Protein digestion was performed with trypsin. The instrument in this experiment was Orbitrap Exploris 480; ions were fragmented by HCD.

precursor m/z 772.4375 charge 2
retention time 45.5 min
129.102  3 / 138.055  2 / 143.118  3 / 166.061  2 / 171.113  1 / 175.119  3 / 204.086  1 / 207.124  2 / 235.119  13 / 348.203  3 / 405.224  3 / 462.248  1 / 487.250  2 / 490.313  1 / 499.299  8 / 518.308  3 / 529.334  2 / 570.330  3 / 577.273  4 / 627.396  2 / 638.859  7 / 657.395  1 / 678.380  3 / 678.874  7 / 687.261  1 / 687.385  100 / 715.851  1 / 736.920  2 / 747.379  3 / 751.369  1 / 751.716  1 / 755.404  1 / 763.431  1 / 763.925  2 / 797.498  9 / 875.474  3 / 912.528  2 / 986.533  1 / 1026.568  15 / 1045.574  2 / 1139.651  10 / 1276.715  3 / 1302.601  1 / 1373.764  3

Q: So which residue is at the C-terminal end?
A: That is arginine (R).

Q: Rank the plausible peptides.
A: AVPHINDGLKPVQR - high, 99%

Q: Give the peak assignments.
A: y1 +R = 175.119, y4 +PVQ = 499.299, y5 +K = 627.396, y7 +GL = 797.498, y8 +D = 912.528, y9 +N = 1026.568, y10 +I = 1139.651, y10++ = 570.330, y11 +H = 1276.715, y11++ = 638.859, y12 +P = 1373.764, y12++ = 687.385, y13++ +V = 736.920, b2 +AV = 171.113, b4 +PH = 405.224, b5 +I = 518.308, b7 +ND = 747.379, b10 +GLK = 1045.574, y12-H2O++ = 678.380, y12-NH3++ = 678.874, a2 = 143.118, a5 = 490.313, parent-H2O++ = 763.431, parent-NH3++ = 763.925, internal PH-CO = 207.124, internal PH = 235.119, internal PHI = 348.203, internal PHIN = 462.248, internal PHIND = 577.273

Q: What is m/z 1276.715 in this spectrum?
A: What appears at m/z 1276.715 is y11, namely the last 11 residues (HINDGLKPVQR), charge 1+.

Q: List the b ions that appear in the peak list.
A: b2, b4, b5, b7 and b10.

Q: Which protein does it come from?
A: Topoisomerase IV subunit A (BT_3579, Q8A1S9, Bacteroides thetaiotaomicron), residues 18 to 31; number of other genes with the same peptide: 22.

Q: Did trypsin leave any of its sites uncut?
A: There are none.